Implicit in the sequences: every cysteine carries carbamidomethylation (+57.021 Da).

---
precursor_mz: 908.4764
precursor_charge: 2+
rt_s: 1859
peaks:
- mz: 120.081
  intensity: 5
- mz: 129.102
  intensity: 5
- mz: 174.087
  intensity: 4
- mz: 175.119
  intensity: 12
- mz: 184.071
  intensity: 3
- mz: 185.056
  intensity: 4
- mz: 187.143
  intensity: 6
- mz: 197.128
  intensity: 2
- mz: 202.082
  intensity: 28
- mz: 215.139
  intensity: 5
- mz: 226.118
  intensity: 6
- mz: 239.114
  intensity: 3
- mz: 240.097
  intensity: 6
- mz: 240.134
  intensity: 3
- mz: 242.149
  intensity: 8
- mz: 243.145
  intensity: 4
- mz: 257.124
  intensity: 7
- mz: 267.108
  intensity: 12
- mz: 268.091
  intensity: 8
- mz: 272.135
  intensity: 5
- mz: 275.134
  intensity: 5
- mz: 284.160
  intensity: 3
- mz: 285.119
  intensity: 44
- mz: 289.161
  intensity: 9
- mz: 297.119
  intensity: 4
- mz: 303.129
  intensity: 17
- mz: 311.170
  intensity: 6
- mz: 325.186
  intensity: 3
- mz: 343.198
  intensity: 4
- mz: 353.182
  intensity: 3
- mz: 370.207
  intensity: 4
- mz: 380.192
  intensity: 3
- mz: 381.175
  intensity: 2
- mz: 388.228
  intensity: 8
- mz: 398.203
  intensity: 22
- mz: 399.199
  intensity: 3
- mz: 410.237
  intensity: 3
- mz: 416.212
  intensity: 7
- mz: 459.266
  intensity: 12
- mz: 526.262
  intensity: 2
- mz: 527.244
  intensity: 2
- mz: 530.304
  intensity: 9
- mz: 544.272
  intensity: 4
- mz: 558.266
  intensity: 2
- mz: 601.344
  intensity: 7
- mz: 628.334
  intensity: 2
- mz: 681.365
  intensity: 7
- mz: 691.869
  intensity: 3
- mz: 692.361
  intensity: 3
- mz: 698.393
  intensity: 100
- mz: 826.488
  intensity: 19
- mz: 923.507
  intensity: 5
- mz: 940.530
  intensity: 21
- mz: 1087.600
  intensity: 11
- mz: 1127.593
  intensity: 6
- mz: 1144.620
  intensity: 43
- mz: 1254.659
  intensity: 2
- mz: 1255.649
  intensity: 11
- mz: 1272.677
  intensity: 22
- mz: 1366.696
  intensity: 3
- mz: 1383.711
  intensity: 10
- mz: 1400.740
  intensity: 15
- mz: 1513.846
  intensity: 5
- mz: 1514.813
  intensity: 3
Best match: NSTLQQGFNKPAAAVNR, confident, 99%
Mods: none; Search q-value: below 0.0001; Protein match: Translation initiation factor IF-2 (infB, B4F2B9); Protein positions: 317-333; Observed mass: 1814.938 Da
Matched peaks: 698.393 is y7, 285.119 is b3-H2O, 1144.620 is y11, 202.082 is b2, 1272.677 is y12, 398.203 is b4-H2O, 940.530 is y9, 826.488 is y8, 303.129 is b3, 1400.740 is y13, 459.266 is y4, 175.119 is y1, 1255.649 is y12-NH3, 1087.600 is y10, 1383.711 is y13-NH3, 530.304 is y5, 289.161 is y2, 388.228 is y3, 242.149 is int. LQ, 416.212 is b4, 257.124 is int. QQ, 681.365 is y7-NH3, 601.344 is y6, 187.143 is int. TL-CO, 311.170 is int. PAAA, 1127.593 is y11-NH3, 215.139 is int. TL, 272.135 is y2-NH3, 120.081 is imm(F), 923.507 is y9-NH3, 275.134 is a3, 174.087 is a2, 544.272 is b5, 343.198 is int. TLQ, 243.145 is int. NK, 185.056 is b2-NH3, 370.207 is int. LQQ, 240.134 is int. PAA, 410.237 is int. PAAAV, 692.361 is y13-NH3++, 325.186 is int. TLQ-H2O, 184.071 is b2-H2O, 197.128 is int. TL-H2O, 628.334 is y12-NH3++, 527.244 is b5-NH3, 526.262 is b5-H2O

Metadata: The study covers Candida albicans and Proteus mirabilis HI4320. Sample details: strain: HI4320; medium: KBM cell culture medium; treatment: none (unconditioned medium); time: 5 h. Enzyme used for proteolysis: trypsin. MS/MS acquired on Q Exactive HF.